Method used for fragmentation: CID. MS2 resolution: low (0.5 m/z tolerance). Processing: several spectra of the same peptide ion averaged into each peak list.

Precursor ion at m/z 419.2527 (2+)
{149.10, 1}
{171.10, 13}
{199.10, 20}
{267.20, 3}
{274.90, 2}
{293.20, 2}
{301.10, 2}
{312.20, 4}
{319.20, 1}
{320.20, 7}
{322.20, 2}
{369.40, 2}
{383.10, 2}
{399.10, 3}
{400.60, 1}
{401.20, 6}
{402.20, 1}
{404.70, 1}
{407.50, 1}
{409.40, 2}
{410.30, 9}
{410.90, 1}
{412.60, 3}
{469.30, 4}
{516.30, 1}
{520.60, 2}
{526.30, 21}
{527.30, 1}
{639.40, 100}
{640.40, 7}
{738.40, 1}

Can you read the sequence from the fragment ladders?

With a charge of 2+, the precursor at m/z 419.2527 amounts to 836.491 Da as a neutral molecule.

The y ladder begins at 19.018 (water plus a proton) and is read from the C-terminus:
y2 322.20: +303.18 = a gap (could be F + R, or M(+15.99) + R, in either order)
y3 469.30: +147.10 = F
y4 526.30: +57.00 = G
y5 639.40: +113.10 = L/I
Step from the final y ion to the whole peptide (MH+): 198.10 = a gap (could be P + T, or V + V, in either order)

b series, N-terminal residue first, counted from a proton (1.007):
b2 199.10: +198.09 = a gap (could be P + T, or V + V, in either order)
b3 312.20: +113.10 = L/I
b4 369.40: +57.20 = G
b5 516.30: +146.90 = F
What remains between the final b ion and the whole peptide (MH+, less water)? 303.19 = a gap (could be F + R, or M(+15.99) + R, in either order)

These singly charged ions give only part of the sequence: <198.09>LGF<303.18>. L = Leu or Ile.

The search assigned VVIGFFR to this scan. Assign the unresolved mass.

198.09 = VV (calculated 198.137)
303.18 = FR (calculated 303.170)
The peptide's calculated mass is 836.491 Da.

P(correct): 0.99
Fragment annotation:
m/z 171.10: a(2)
m/z 199.10: b(2)
m/z 312.20: b(3)
m/z 320.20: y(5)(2+)
m/z 322.20: y(2)
m/z 369.40: b(4)
m/z 410.30: precursor-H2O(2+)
m/z 469.30: y(3)
m/z 516.30: b(5)
m/z 526.30: y(4)
m/z 527.30: y(4)+i
m/z 639.40: y(5)
m/z 640.40: y(5)+i